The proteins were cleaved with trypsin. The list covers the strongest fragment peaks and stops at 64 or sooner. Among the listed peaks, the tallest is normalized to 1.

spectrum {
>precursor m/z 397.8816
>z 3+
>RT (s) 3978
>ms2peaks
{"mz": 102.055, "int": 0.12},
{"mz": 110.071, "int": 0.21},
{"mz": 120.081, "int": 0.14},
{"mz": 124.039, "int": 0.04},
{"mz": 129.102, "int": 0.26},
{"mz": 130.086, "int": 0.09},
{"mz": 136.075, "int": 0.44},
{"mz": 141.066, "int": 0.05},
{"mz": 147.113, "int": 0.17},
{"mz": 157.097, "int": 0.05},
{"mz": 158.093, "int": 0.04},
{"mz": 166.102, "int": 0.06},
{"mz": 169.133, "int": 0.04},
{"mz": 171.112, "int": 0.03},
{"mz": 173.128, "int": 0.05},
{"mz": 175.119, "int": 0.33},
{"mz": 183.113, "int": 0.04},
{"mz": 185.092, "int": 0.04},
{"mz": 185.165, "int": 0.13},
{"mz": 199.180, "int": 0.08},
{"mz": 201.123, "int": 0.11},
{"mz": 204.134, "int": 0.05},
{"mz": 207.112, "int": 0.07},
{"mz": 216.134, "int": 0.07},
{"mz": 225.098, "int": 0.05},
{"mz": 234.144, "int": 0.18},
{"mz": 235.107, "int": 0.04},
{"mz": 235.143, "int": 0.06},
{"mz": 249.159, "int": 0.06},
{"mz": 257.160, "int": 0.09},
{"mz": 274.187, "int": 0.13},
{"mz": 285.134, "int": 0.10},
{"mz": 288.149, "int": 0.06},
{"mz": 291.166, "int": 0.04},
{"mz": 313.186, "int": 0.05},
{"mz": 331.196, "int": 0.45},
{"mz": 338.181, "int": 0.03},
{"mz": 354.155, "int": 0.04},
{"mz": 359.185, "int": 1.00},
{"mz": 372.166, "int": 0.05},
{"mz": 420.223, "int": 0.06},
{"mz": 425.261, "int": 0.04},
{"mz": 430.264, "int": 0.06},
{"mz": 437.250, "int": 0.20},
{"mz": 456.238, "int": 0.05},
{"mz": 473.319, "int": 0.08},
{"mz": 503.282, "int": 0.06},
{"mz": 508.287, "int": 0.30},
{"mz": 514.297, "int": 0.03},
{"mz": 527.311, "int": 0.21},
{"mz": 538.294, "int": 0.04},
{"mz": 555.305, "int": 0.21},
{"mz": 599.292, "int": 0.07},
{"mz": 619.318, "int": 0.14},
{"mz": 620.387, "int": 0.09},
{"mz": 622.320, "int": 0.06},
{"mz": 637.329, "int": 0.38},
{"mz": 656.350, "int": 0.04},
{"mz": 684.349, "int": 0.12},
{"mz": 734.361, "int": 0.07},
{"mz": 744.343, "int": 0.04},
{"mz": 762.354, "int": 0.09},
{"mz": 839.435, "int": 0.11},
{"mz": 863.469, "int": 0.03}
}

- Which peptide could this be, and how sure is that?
  RMAPVEAYVR
Match probability: 0.99

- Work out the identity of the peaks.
  y1 +R (175.119) | y2 +V (274.187) | y3 +Y (437.250) | y4 +A (508.287) | y5 +E (637.329) | b2 +RM (288.149) | b3 +A (359.185) | b4 +P (456.238) | b5 +V (555.305) | b6 +E (684.349) | y1-NH3 (158.093) | y2-NH3 (257.160) | y3-NH3 (420.223) | y5-H2O (619.318) | a5 (527.311) | a6 (656.350) | int AY-CO (207.112) | int AY (235.107) | imm. E (102.055) | imm. Y (136.075)